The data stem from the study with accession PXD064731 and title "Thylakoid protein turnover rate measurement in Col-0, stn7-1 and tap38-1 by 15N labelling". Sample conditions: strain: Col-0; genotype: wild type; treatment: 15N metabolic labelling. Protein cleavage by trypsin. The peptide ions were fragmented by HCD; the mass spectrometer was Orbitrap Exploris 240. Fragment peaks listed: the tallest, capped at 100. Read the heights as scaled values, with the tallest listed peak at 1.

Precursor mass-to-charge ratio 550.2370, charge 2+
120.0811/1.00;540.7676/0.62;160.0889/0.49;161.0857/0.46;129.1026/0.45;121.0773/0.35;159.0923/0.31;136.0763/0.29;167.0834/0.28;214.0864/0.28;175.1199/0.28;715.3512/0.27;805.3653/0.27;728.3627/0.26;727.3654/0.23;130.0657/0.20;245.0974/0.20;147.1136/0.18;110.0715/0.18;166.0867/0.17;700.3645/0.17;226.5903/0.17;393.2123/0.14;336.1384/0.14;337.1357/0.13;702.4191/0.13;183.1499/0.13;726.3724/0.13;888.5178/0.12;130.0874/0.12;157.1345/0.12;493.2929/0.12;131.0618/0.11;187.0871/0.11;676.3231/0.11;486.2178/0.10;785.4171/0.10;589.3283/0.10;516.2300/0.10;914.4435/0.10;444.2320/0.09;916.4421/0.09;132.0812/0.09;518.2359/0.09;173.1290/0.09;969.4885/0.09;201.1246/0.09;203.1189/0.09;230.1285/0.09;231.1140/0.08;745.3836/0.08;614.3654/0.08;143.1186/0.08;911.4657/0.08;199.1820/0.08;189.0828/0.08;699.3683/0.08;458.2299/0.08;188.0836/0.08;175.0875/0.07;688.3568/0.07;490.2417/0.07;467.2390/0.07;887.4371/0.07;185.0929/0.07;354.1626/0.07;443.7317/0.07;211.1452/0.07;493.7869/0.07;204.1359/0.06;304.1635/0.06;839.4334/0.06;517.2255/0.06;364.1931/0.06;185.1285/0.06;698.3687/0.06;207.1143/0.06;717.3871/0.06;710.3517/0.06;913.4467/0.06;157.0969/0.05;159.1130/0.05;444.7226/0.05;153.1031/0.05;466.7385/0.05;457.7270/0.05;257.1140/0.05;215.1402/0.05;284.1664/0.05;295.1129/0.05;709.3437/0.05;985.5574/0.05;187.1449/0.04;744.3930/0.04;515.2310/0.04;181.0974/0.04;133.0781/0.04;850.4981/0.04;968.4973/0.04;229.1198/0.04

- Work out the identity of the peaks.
  120.0811: immonium F
159.0923: immonium W
175.1199: y(1)
231.1140: b(2)-CH4SO
295.1129: b(2)
304.1635: y(2)
490.2417: y(3)
676.3231: y(4)
805.3653: y(5)

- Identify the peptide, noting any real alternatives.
  FM[+15.9949]EWWER
Est. probability: 0.99

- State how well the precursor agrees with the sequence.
  The deviation from the calculated m/z of 550.2369 is +0.1 ppm.

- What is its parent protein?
  Succinate dehydrogenase subunit 6, mitochondrial (SDH6, Q941A6), residues 133 to 139 (shared; other genes: 3).

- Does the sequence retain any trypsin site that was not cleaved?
  None were missed.